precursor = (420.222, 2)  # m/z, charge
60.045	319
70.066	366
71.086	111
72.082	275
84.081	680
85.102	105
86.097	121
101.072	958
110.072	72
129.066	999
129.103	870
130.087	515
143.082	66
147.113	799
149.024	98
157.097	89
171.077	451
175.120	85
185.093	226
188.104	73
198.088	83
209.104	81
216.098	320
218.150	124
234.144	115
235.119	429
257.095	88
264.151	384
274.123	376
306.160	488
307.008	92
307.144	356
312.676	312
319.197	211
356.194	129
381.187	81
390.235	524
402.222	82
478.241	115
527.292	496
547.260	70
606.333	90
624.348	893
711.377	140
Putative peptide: GASPHATAK - very high
PTMs: none | Theoretical neutral mass: 838.4297 Da | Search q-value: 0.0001 | Protein match: Ankyrin-2 (Ank2, Q8C8R3) | Protein's organism: Mus musculus | Neutral mass: 838.429 Da | Stretches of unproven order: G1-A2
Explained peaks:
60.045	319 = imm(S)
70.066	366 = imm(P)
71.086	111 = ?
72.082	275 = ?
84.081	680 = imm(K-NH3)
85.102	105 = ?
86.097	121 = ?
101.072	958 = a2+
110.072	72 = imm(H)
129.066	999 = b2+
129.103	870 = y1-H2O+
130.087	515 = y1-NH3+
143.082	66 = ?
147.113	799 = y1+
149.024	98 = ?
157.097	89 = int. SP-CO
171.077	451 = ?
175.120	85 = ?
185.093	226 = int. SP
188.104	73 = a3+
198.088	83 = b3-H2O+
209.104	81 = int. HA
216.098	320 = b3+
218.150	124 = y2+
234.144	115 = ?
235.119	429 = int. PH
257.095	88 = ?
264.151	384 = y5++
274.123	376 = ?
306.160	488 = ?
307.008	92 = ?
307.144	356 = ?
312.676	312 = y6++
319.197	211 = y3+
356.194	129 = y7++
381.187	81 = int. HATA
390.235	524 = y4+
402.222	82 = ?
478.241	115 = int. PHATA
527.292	496 = y5+
547.260	70 = ?
606.333	90 = y6-H2O+
624.348	893 = y6+
711.377	140 = y7+

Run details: Sampled organism(s): Mus musculus. Recorded for this sample: material: whole brain lysate immunoprecipitate; treatment: anti-Gαo IP, GTPγS; dose: 100 µM nucleotide; extract: gel plug in-gel tryptic digest. The protease used was trypsin. Spectrometer: Q Exactive Plus.